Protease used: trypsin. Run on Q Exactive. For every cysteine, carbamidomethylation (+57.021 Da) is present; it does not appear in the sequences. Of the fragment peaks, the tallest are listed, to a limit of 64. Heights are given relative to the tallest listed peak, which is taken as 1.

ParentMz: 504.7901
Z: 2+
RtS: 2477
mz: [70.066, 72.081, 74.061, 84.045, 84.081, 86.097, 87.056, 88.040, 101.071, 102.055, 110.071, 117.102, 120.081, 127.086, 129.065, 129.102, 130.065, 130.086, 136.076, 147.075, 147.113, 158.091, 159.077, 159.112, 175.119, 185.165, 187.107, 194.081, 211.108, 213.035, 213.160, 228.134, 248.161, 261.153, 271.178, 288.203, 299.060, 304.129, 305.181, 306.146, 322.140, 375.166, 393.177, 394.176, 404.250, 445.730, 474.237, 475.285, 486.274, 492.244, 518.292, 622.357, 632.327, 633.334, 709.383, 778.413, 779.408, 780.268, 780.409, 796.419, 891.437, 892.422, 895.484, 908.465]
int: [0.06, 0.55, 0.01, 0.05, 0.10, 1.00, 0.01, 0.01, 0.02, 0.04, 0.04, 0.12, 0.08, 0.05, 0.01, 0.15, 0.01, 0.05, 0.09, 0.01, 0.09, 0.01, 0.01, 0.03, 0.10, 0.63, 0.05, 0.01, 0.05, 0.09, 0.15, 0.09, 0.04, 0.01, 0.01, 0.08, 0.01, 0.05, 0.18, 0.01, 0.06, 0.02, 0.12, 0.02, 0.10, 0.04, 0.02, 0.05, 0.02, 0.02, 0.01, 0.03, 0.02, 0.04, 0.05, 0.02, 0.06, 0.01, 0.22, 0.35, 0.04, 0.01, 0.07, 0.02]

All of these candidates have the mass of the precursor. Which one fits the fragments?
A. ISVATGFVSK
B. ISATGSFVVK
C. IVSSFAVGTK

C

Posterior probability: 0.99
Labelled peaks:
147.113 → y(1)
248.161 → y(2)
305.181 → y(3)
404.250 → y(4)
475.285 → y(5)
622.357 → y(6)
709.383 → y(7)
796.419 → y(8)
895.484 → y(9)
213.160 → b(2)
129.102 → y(1)-H2O
130.086 → y(1)-NH3
778.413 → y(8)-H2O
185.165 → a(2)
159.077 → GT internal
159.112 → VS-CO internal
187.107 → VS internal
228.134 → AVG internal
304.129 → SSF-H2O internal
306.146 → SFA internal
322.140 → SSF internal
393.177 → SSFA internal
72.081 → immonium V
74.061 → immonium T
84.081 → immonium K-NH3
86.097 → immonium L/I
120.081 → immonium F